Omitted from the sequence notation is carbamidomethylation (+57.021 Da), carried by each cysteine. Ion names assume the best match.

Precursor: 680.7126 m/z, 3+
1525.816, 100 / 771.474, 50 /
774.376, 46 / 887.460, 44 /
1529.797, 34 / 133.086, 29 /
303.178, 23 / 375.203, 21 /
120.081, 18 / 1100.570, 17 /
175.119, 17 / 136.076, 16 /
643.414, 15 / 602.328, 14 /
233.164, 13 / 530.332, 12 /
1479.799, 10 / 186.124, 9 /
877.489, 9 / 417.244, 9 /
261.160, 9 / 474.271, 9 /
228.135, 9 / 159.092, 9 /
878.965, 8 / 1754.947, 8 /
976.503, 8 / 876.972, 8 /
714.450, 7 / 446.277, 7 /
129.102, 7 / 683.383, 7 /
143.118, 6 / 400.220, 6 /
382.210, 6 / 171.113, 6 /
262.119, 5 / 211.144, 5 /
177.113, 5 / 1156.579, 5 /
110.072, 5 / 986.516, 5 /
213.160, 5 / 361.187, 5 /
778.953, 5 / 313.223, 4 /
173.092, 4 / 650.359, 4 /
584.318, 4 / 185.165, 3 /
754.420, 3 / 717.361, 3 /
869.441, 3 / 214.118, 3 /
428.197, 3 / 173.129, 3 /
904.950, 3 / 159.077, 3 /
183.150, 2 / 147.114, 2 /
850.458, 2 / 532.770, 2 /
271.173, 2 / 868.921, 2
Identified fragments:
175.119 → y1
417.244 → y3
530.332 → y4
643.414 → y5
714.450 → y6
771.474 → y7
213.160 → b2
584.318 → b5
683.383 → b6
1156.579 → b13
400.220 → y3-NH3
185.165 → a2
214.118 → internal-VGG
228.135 → internal-AVG
110.072 → immonium H
136.076 → immonium Y
Ranking:
* LVYHAVGGGTGSGLGALLLER - secure, 99%
Calculated mass: 2039.1164 Da
Precursor error: -0.2 ppm
Explained intensity: 24%
Backbone bonds with an ion: 10 of 20
From protein: Tubulin alpha chain (TB927.1.2340, Q4GYY5)
Location: 136-156
Organism: Trypanosoma brucei
Stretches of unproven order: L1-V2, Y3-A5, G7-G13, L19-E20

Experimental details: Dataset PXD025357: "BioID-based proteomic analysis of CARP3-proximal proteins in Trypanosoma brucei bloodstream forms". The sample material stems from Trypanosoma brucei. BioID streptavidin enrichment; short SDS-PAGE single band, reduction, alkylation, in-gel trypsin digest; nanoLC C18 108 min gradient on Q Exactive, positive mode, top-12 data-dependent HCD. Sample conditions: material: cells; time: bloodstream form. Proteins were proteolysed with trypsin. Note that the instrument was Q Exactive. The software merged each recognised isotope cluster into one peak at charge 1.